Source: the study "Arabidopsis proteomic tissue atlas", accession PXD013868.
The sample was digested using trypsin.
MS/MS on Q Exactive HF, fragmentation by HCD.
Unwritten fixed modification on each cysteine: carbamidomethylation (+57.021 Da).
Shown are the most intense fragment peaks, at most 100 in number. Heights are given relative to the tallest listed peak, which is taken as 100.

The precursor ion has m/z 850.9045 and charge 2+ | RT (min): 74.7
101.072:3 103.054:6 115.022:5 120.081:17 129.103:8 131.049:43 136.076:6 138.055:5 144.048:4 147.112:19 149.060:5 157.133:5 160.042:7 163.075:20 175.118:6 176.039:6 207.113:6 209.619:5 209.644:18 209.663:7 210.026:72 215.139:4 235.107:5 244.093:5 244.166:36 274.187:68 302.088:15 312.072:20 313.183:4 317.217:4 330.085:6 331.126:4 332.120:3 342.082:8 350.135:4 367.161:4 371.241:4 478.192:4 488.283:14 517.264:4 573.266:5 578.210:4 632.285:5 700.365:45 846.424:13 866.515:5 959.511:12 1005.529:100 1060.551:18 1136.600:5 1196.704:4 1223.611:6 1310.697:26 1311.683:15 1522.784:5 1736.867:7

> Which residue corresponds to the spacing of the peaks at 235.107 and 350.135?
gap=115.028; residue=aspartate (D); residue mass=115.027

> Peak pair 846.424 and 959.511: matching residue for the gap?
The residue mass of leucine or isoleucine (L/I) is 113.084, which matches the gap of 113.087.

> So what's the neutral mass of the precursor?
The value is 1699.794 Da, the product of (m/z − 1.00728) and 2.

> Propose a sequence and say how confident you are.
#1 FSDQYTLTIDSADPK | 0.99

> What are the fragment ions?
101.072	imm Q
120.081	imm F
129.103	y1-H2O
136.076	imm Y
147.112	y1
207.113	a2
235.107	b2
244.166	y2
331.126	internal-SDQ
332.120	b3-H2O
350.135	b3
478.192	b4
517.264	y5
632.285	y6
846.424	y8
959.511	y9
1060.551	y10
1223.611	y11

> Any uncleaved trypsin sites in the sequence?
None present.